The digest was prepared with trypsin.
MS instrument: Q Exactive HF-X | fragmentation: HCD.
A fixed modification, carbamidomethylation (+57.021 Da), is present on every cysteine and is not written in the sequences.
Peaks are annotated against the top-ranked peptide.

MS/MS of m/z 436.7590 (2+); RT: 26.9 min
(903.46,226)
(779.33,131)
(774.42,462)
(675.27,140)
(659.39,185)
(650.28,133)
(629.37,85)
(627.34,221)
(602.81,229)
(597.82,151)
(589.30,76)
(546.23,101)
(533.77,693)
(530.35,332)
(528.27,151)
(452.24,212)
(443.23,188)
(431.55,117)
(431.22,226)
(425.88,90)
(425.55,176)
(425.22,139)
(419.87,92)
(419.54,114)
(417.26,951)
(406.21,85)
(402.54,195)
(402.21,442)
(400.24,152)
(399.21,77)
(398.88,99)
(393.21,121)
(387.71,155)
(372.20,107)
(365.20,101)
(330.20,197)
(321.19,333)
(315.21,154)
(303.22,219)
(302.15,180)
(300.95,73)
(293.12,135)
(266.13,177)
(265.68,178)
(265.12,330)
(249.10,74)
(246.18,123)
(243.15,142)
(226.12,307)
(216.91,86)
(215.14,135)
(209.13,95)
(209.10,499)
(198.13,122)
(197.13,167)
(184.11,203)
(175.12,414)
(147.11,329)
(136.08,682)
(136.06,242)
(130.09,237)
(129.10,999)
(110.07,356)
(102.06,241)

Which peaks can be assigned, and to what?
y1 +K 147.11 | y2 +V 246.18 | b2 +HQ 266.13 | b3 +V 365.20 | b4 +Y 528.27 | b5 +V 627.34 | y1-H2O 129.10 | y1-NH3 130.09 | b2-NH3 249.10 | immonium H 110.07 | immonium Y 136.08

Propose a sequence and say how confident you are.
HQVYVVK - 98%

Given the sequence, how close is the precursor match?
Using the theoretical m/z of 436.7531, one obtains an error of +13.6 ppm.